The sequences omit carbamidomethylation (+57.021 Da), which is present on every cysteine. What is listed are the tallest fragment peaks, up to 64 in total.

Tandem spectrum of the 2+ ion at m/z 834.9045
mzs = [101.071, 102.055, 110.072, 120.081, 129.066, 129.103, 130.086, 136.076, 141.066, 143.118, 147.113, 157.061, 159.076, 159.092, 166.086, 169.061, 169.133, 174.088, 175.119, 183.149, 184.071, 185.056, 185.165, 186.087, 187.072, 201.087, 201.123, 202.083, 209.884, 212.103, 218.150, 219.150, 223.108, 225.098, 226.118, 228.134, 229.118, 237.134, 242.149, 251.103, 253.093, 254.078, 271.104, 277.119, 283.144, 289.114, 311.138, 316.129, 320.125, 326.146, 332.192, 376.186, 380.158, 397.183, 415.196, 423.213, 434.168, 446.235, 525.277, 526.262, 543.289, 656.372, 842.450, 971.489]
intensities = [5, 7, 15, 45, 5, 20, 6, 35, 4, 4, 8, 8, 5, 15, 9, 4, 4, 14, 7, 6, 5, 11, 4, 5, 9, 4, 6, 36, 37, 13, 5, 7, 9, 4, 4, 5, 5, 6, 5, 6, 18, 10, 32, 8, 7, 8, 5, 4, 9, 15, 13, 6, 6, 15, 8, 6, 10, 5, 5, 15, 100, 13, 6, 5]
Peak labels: 147.11 y1, 218.15 y2, 332.19 y3, 446.24 y4, 543.29 y5, 656.37 y6, 842.45 y7, 971.49 y8, 202.08 b2, 289.11 b3, 129.10 y1-H2O, 130.09 y1-NH3, 201.12 y2-NH3, 526.26 y5-NH3, 184.07 b2-H2O, 185.06 b2-NH3, 271.10 b3-H2O, 434.17 b4-H2O, 174.09 a2, 186.09 internal NA, 212.10 internal PN, 223.11 internal SY-CO, 229.12 internal VE, 251.10 internal SY, 283.14 internal YF-CO, 311.14 internal YF, 316.13 internal EW, 326.15 internal PNN, 376.19 internal FVE, 397.18 internal PNNA, 415.20 internal VEW, 102.06 immonium E, 120.08 immonium F, 136.08 immonium Y, 159.09 immonium W
Candidate peptides:
  NSSYFVEWIPNNAK, almost certain
Calculated monoisotopic mass: 1667.7944 Da | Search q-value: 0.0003 | Residues the ladder does not order: N1-S2, Y4-V6

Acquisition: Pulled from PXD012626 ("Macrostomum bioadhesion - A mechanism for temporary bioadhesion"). Origin (species): Macrostomum lignano. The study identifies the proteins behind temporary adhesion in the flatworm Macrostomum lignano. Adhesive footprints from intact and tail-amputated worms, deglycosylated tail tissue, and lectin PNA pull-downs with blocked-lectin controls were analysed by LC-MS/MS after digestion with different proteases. Recorded for this sample: strain: DV1. Proteins were digested with trypsin. The fragmentation method was HCD, and the measurements were made on Q Exactive.